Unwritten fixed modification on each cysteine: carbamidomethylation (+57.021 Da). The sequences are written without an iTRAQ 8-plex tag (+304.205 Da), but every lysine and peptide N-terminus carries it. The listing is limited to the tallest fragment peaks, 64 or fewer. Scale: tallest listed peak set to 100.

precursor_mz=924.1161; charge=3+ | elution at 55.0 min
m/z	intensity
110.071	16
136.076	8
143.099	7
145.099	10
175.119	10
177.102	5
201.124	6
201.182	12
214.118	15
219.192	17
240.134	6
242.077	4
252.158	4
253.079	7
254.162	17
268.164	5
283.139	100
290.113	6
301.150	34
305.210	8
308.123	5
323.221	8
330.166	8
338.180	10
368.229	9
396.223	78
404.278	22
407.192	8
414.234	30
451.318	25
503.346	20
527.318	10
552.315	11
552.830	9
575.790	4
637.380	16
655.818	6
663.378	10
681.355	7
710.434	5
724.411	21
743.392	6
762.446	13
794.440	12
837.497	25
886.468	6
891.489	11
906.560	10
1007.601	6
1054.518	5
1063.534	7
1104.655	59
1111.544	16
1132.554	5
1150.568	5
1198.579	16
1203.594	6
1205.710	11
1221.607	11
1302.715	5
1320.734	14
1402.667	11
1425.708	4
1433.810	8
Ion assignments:
b1 404.278
b2 503.346
y9 1111.544
y10 1198.579
b4 762.446
y6 794.440
y4 552.315
b5 891.489
b9 1221.607
y12 1402.667
y1 175.119
b3 663.378
y2 338.180
imm Y 136.076
whole tag 305.210
y5 681.355
b7 1063.534
b9-H2O 1203.594
b8-H2O 1132.554
y8 1054.518
b8 1150.568
b11 1425.708
Peptide matches: {"VVCVEGDSAFGFSGMELETIYR": "high"}
Matched intensity: 25%
Backbone bonds with an ion: 18 of 21
Precursor neutral mass: 2769.326 Da
Residues whose order the peaks leave open: G6-D7, M15-E16, T19-I20

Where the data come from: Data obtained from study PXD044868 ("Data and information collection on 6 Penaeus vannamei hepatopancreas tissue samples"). The sample was obtained from Penaeus vannamei. The proteins underwent trypsin digestion. Instrument: Q Exactive HF.